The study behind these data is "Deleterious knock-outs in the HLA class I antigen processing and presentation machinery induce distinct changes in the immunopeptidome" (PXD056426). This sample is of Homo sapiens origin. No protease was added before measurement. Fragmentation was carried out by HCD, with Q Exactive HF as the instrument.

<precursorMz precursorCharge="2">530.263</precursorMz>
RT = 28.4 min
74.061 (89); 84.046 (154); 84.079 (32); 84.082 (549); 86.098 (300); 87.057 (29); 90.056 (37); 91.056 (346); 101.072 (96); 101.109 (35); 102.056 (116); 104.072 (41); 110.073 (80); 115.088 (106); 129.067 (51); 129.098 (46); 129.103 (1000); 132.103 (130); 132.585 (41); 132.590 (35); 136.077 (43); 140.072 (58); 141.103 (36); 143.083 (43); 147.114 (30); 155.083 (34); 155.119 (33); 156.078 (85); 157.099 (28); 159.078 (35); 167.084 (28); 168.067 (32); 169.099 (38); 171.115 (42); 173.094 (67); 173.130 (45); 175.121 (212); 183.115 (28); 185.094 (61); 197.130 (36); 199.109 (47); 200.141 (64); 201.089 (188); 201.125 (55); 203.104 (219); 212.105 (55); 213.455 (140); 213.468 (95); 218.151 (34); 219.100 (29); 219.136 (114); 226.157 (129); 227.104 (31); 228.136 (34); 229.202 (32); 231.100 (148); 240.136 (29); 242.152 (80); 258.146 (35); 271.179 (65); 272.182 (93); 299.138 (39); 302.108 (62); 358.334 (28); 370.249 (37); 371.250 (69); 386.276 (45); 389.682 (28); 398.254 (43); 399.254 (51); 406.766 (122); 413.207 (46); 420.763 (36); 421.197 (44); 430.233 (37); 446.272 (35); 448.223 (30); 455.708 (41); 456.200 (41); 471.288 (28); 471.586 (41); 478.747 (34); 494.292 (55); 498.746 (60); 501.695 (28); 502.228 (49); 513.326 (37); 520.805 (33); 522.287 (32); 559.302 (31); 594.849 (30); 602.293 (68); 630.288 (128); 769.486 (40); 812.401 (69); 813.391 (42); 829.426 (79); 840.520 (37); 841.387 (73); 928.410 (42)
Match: TEDRQPNSL, 99%
Elemental formula: C42H70N14O18
Calculated monoisotopic mass: 1058.4993 Da
Matched intensity: 28%
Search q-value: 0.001
Protein: Rho guanine nucleotide exchange factor 10 (ARHGEF10, O15013)
Protein's organism: Homo sapiens
Order not shown by the fragments: T1-E2, D3-R4, P6-N7
Labelled peaks:
ion	m/z
a1	74.06
immonium E-H2O	84.05
immonium L/I	86.10
immonium N	87.06
immonium Q	101.07
immonium E	102.06
y1	132.10
y2-H2O	201.13
a2	203.10
y2	219.14
b2	231.10
internal-PNS	299.14
y4-NH3	413.21
b7^2+	421.20
y4	430.23
b8-H2O^2+	455.71
b8-NH3^2+	456.20
b4	502.23
a5	602.29
b5	630.29
y7-NH3	812.40
a7	813.39
y7	829.43
b7	841.39
b8	928.41